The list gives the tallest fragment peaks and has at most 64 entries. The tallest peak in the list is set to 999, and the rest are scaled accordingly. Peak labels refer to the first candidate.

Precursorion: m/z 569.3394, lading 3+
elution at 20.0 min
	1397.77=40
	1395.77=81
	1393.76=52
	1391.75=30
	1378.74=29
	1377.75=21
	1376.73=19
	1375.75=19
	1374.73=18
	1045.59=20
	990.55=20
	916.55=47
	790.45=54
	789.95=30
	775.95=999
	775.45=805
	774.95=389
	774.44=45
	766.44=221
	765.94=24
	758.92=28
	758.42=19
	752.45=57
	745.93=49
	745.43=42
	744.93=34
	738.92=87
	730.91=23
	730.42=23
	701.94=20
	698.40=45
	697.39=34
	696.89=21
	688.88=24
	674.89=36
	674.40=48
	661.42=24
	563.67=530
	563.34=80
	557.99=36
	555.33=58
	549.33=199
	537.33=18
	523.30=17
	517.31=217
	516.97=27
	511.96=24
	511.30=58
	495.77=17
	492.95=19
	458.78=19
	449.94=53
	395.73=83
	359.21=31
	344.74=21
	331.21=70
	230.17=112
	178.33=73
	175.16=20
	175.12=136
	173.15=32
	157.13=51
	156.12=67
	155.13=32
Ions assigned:
175.12 → y1 +R
661.42 → y3 +K(tmt)E
331.21 → y3 2+
790.45 → y4 +E
395.73 → y4 2+
990.55 → y6 +AE
495.77 → y6 2+
674.40 → y7 2+ +K(tmt)
449.94 → y7 3+
359.21 → b1 +(tmt)-E
916.55 → b4 +K(tmt)AE
458.78 → b4 2+
1045.59 → b5 +E
523.30 → b5 2+
701.94 → b6 2+ +K(tmt)
766.44 → b7 2+ +E
563.34 → p-H2O 3+
563.67 → p-NH3 3+
230.17 → intact tag
Leading candidate: (tmt)-EK(tmt)AEEK(tmt)ER [99%]
Modifications: a TMT 6/10/11-plex tag on the N-terminus, a TMT 6/10/11-plex tag on K2 and a TMT 6/10/11-plex tag on K6
Theoretical neutral mass: 1704.9979 Da
Precursor mass error: -0.9 ppm
Matched intensity: 28%

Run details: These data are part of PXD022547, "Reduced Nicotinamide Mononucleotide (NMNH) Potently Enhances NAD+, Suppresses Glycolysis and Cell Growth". Sample from Homo sapiens. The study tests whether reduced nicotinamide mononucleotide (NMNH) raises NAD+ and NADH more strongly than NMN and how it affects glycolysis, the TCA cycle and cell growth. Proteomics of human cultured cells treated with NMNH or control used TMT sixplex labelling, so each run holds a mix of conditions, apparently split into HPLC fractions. Experimental condition: material: cultured cells. Proteolysis: trypsin. MS instrument: Orbitrap Fusion Lumos | fragmentation: HCD.